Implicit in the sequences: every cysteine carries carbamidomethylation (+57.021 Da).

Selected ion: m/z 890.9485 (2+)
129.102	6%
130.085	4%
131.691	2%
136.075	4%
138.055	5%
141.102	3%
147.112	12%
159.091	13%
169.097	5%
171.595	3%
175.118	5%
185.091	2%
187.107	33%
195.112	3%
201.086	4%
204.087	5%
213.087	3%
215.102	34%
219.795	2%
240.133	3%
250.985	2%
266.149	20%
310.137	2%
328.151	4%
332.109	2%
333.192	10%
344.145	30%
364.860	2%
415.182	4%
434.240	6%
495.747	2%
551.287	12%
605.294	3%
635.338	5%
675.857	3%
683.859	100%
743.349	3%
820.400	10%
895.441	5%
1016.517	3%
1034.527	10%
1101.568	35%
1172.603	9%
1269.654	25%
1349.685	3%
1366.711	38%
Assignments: y1 +K = 147.112; y2 +W = 333.192; y3 +T = 434.240; y9 = 1101.568; y9^2+ = 551.287; y10 +A = 1172.603; y11 +P = 1269.654; y11^2+ = 635.338; y12 +P = 1366.711; y12^2+ = 683.859; b2 +DV = 215.102; b3 +E = 344.145; b4 +A = 415.182; y1-18 = 129.102; y1-17 = 130.085; y12-17 = 1349.685; a2 = 187.107; internal AP-28 = 141.102; internal AP = 169.097; internal PP = 195.112; internal EA = 201.086; internal APP = 266.149; imm. W = 159.091
Match: DVEAPPAPQNSQLTWK
Certainty: 0.99
Molecular formula: C79H121N21O26 | Error: +1.8 ppm | Matched intensity: 83% | Backbone bonds with an ion: 9 of 15 | Species: Mus musculus | Observed mass: 1779.882 Da | Stretches of unproven order: D1-V2, P8-L13

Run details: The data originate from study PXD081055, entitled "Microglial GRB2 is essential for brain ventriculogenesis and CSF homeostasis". organism=Mus musculus. The sample: material: whole brain; genotype: wild type (Grb2 fl/fl control). Proteolytic enzyme: trypsin. Acquired on Q Exactive Plus with HCD.